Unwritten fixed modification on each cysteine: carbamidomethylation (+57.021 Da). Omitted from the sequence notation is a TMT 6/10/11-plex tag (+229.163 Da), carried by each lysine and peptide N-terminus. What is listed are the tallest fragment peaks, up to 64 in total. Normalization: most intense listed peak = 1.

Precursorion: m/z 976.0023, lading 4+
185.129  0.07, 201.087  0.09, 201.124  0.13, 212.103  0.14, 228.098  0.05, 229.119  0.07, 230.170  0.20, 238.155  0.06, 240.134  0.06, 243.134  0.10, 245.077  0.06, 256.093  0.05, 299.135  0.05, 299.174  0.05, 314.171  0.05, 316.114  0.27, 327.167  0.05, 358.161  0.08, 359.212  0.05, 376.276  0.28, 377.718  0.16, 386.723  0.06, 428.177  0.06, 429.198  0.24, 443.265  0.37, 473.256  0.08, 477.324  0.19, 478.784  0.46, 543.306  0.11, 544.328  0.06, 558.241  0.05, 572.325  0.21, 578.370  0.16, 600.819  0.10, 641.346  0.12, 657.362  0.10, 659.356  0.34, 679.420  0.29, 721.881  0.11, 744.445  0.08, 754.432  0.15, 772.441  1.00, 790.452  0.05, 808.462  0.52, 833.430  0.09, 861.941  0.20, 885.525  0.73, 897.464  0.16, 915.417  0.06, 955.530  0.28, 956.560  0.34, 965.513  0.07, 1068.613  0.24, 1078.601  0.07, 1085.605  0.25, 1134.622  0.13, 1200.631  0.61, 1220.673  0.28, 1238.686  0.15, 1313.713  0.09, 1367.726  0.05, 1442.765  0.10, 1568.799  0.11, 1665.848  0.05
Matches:
1. ENVSILAEDLEGSLASSVAGPNSESM(+15.99)IFETTTK	very likely
Elemental formula: C161[13C]8H276N38[15N]2O62S | Bonds covered: 18 of 32 | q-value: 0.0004 | Protein: Nuclear pore complex protein Nup133 (NUP133, Q8WUM0) | Organism: Homo sapiens | Neutral mass: 3899.980 Da | Order taken from the database: G12-M26
Peak identities:
* 185.129 = internal-LA
* 201.087 = internal-AE
* 201.124 = internal-SI
* 212.103 = internal-PN
* 229.119 = internal-DL
* 230.170 = whole tag
* 243.134 = internal-LE
* 245.077 = internal-ED
* 299.135 = internal-PNS
* 314.171 = internal-LAE
* 316.114 = internal-AED
* 358.161 = internal-EDL
* 359.212 = b1
* 376.276 = y1
* 428.177 = internal-PNSE
* 429.198 = internal-LAED
* 473.256 = b2
* 477.324 = y2
* 544.328 = a3
* 572.325 = b3
* 578.370 = y3
* 641.346 = b4-H2O
* 659.356 = b4
* 679.420 = y4
* 744.445 = a5
* 754.432 = b5-H2O
* 772.441 = b5
* 790.452 = y5-H2O
* 808.462 = y5
* 885.525 = b6
* 955.530 = y6
* 956.560 = b7
* 1068.613 = y7
* 1085.605 = b8
* 1200.631 = b9
* 1238.686 = y9-CH4SO
* 1313.713 = b10
* 1367.726 = y10-CH4SO
* 1442.765 = b11
* 1568.799 = b13-H2O
* 1665.848 = y13-CH4SO

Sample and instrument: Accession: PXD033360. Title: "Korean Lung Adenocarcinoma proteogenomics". Taxonomy: Homo sapiens. The sample: material: lung tissue; clinical group: never-smoker lung adenocarcinoma without EGFR or ALK alteration; extract: tryptic peptides, high-pH reversed-phase fraction, global proteome; fraction: 6. Protease: trypsin. Spectra were acquired by HCD fragmentation; the instrument was Q Exactive.